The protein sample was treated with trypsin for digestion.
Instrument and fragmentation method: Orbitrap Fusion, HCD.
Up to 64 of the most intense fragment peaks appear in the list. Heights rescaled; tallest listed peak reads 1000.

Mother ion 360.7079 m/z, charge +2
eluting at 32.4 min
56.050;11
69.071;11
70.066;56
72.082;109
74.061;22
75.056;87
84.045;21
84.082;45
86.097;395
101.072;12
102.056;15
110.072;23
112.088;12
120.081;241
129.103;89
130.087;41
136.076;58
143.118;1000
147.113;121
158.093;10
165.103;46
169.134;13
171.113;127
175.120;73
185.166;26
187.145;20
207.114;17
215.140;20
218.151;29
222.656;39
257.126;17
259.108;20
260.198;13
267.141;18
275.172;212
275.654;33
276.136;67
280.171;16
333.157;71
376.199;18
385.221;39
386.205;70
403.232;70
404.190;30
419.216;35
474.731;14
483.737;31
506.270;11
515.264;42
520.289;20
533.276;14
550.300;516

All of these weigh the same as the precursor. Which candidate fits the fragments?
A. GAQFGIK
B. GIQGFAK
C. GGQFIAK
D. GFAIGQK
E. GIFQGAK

Selected: E, GIFQGAK.

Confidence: 99%
Peak assignments: 84.045: immonium Q-NH3, 84.082: immonium K-NH3, 86.097: immonium L/I, 101.072: immonium Q, 120.081: immonium F, 129.103: y1-H2O, 130.087: y1-NH3, 143.118: a2, 147.113: y1, 171.113: b2, 218.151: y2, 257.126: int QGA, 267.141: y5-NH3^2+, 275.172: y3, 275.654: y5^2+, 276.136: int FQ, 333.157: int FQG, 385.221: y4-H2O, 386.205: y4-NH3, 403.232: y4, 533.276: y5-NH3, 550.300: y5